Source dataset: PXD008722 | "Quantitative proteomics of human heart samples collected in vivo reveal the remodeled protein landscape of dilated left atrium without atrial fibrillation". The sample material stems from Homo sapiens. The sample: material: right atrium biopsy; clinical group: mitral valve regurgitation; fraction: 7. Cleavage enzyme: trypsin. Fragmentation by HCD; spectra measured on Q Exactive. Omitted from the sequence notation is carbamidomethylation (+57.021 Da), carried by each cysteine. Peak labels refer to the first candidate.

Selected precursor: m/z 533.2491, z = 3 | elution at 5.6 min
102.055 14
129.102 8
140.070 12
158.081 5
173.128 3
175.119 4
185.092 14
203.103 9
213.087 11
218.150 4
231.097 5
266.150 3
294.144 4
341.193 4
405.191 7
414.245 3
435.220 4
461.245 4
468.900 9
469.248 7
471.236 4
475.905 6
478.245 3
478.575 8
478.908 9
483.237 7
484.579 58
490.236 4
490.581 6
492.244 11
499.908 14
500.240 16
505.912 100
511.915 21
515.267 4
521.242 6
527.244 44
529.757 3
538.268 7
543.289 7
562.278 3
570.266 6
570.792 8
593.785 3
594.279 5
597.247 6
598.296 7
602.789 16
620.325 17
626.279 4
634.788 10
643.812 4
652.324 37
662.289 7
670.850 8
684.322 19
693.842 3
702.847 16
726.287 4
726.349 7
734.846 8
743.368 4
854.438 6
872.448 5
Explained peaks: [(175.119, "y1"), (597.247, "y4"), (726.287, "y5"), (570.266, "y8++"), (634.788, "y9++"), (684.322, "y10++"), (734.846, "y11++"), (490.236, "y11+++"), (231.097, "b2"), (872.448, "b7"), (405.191, "y3-CH4SO"), (662.289, "y5-CH4SO"), (538.268, "y8-CH4SO++"), (602.789, "y9-CH4SO++"), (626.279, "y9-NH3++"), (652.324, "y10-CH4SO++"), (702.847, "y11-CH4SO++"), (213.087, "b2-H2O"), (854.438, "b7-H2O"), (492.244, "b8-H2O++"), (102.055, "a1"), (203.103, "a2"), (511.915, "prec-CH4SO+++"), (527.244, "prec-H2O+++"), (414.245, "int. REK"), (543.289, "int. EREK")]
Assignment: ETVEREKEQM[+15.9949]M[+15.9949]R - confident, 99%
PTMs: oxidation on M10 and oxidation on M11
Chemical formula: C62H108N20O25S2
Monoisotopic mass: 1596.7236 Da
Mass error: +1.2 ppm
Bond coverage: 7 of 11
Observed mass: 1596.725 Da
Residues whose order the peaks leave open: R5-K7, Q9-M11